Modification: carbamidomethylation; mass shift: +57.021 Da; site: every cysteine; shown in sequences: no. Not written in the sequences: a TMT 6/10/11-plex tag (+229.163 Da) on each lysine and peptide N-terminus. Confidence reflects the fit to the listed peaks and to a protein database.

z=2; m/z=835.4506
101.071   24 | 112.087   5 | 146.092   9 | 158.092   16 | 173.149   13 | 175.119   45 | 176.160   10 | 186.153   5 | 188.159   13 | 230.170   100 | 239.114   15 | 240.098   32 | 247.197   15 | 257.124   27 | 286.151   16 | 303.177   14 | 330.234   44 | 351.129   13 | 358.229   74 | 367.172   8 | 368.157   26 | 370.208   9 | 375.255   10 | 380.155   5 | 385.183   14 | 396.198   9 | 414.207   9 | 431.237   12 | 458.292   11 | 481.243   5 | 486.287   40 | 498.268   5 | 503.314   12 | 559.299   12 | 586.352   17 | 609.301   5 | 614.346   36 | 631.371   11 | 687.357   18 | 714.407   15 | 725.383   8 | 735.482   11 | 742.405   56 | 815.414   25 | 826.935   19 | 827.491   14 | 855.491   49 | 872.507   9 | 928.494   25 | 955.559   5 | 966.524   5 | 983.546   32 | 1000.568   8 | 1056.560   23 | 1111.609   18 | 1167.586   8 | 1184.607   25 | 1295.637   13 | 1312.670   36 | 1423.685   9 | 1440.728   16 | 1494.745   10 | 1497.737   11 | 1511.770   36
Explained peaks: y1+ +R = 175.119, y2+ +Q = 303.177, y3+ +Q = 431.237, y4+ +Q = 559.299, y5+ +Q = 687.357, y6+ +Q = 815.414, y7+ +L = 928.494, y8+ +Q = 1056.560, y9+ +Q = 1184.607, y10+ +Q = 1312.670, b1+ +Q = 358.229, b2+ +Q = 486.287, b3+ +Q = 614.346, b4+ +Q = 742.405, b5+ +L = 855.491, b6+ +Q = 983.546, b7+ +Q = 1111.609, y1-NH3+ = 158.092, y2-NH3+ = 286.151, y3-NH3+ = 414.207, y9-NH3+ = 1167.586, y10-NH3+ = 1295.637, b4-NH3+ = 725.383, b6-NH3+ = 966.524, a1+ = 330.234, a2+ = 458.292, a3+ = 586.352, a4+ = 714.407, a5+ = 827.491, a6+ = 955.559, precursor-NH3++ = 826.935, QQ internal = 257.124, QQL internal = 370.208, QQQ internal = 385.183, QQQL internal = 498.268, imm. Q = 101.071, imm. R-NH3 = 112.087, whole tag = 230.170
Best candidate: QQQQLQQQQQR - 0.99
Modified residues: only the fixed ones; Theoretical neutral mass: 1668.8859 Da; Bonds covered: 10 of 10; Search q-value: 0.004; Protein: Misshapen-like kinase 1 (MINK1, Q8N4C8); Protein positions: 371-381; Organism: Homo sapiens; Precursor neutral mass: 1668.887 Da; Stretches of unproven order: none

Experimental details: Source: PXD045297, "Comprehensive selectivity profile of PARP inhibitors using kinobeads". The material is from Homo sapiens. Experimental condition: material: lysate mix of HEK293, K-562, HepG2 cells and placenta; method: kinobeads pull-down, TMT labelled. Digested with trypsin.